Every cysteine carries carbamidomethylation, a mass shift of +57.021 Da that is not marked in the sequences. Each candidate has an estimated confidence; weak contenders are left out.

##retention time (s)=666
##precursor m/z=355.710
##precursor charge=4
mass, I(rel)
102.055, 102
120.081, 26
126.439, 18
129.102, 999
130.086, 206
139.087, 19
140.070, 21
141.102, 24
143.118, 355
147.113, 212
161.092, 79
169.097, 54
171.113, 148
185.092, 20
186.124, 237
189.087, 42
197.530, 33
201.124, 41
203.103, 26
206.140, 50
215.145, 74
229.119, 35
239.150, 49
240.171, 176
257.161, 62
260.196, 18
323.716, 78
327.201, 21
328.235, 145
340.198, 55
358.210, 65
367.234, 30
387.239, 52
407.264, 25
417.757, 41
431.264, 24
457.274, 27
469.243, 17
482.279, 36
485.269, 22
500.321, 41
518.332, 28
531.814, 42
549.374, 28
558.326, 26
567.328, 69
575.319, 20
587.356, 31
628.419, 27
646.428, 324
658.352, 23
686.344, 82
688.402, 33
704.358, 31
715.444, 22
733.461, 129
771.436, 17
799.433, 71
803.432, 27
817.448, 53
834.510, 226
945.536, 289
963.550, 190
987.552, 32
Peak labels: 102.055: imm(E); 120.081: imm(F); 129.102: y1-H2O; 130.086: y1-NH3; 147.113: y1; 257.161: int(GKA); 260.196: y2; 323.716: y5²⁺; 327.201: int(SPK(me)); 340.198: b4-H2O; 358.210: b4; 367.234: y6²⁺; 387.239: int(PK(me)F); 407.264: y3; 417.757: y7²⁺; 457.274: b5; 482.279: y8²⁺; 500.321: int(PK(me)FI); 531.814: y9²⁺; 549.374: y4; 558.326: y10-H2O²⁺; 567.328: y10²⁺; 646.428: y5; 715.444: y6-H2O; 733.461: y6; 834.510: y7; 945.536: y8-H2O; 963.550: y8
Possible sequences:
  TGKAVETSPK(me)FIK - high, 90%
Molecular formula: C65H110N16O19 | Matched intensity: 61% | Source protein: Elongation factor 1-alpha (TEF, Q09069) | Position in protein: 382-394 | Neutral mass: 1418.811 Da | Residues the ladder does not order: T1-K3

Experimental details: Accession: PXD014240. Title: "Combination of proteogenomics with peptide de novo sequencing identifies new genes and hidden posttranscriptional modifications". Organism(s): Sordaria macrospora. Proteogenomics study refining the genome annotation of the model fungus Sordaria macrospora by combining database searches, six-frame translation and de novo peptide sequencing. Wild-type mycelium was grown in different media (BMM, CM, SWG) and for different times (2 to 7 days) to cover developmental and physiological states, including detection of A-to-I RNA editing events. Conditions of this sample: strain: R19027 (wild type); genotype: wild type; genome: PRJNA391581; material: mycelium; time: 7 days; medium: BMM liquid medium; method: trypsin digestion, pH 8. The digestion used trypsin.